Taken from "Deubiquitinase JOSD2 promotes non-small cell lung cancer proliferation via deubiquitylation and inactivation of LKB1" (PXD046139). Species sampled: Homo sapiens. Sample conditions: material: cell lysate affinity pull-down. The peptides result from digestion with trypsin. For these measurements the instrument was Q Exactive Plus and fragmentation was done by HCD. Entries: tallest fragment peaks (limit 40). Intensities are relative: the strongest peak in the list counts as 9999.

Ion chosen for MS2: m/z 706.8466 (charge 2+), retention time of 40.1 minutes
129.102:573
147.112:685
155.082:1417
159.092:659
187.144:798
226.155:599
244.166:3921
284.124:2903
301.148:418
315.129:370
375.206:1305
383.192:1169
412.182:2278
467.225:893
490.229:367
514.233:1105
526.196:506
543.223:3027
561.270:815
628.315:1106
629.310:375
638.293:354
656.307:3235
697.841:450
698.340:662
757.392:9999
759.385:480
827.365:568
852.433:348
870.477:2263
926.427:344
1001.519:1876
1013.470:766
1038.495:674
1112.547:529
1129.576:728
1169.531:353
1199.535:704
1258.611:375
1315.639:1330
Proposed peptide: PGEQMIPVADMPK
Chance of being right: 99%
Alternative assignments: n/a
Modified residues: none
Calculated mass: 1411.6840 Da
Mass error: -3.8 ppm
Explained intensity: 88%
Bonds covered: 11 of 12
Protein: Lysine-specific demethylase RSBN1L (RSBN1L, Q6PCB5)
Position in protein: 523-535
Precursor neutral mass: 1411.679 Da
Residues whose order the peaks leave open: P7-V8
Peak annotations: {"y1+": 147.112, "y2+": 244.166, "y3+": 375.206, "y4+": 490.229, "y5+": 561.270, "y7+": 757.392, "y8+": 870.477, "y9+": 1001.519, "y10+": 1129.576, "y11+": 1258.611, "y12+": 1315.639, "b2+": 155.082, "b3+": 284.124, "b4+": 412.182, "b5+": 543.223, "b6+": 656.307, "b8+": 852.433, "b10+": 1038.495, "b11+": 1169.531, "y1-H2O+": 129.102, "y2-H2O+": 226.155, "y10-NH3+": 1112.547, "b5-NH3+": 526.196, "b6-H2O+": 638.293, "a6+": 628.315, "precursor-H2O++": 697.841, "precursor-NH3++": 698.340, "internal-GEQ": 315.129, "internal-PVAD": 383.192, "internal-PVADM": 514.233}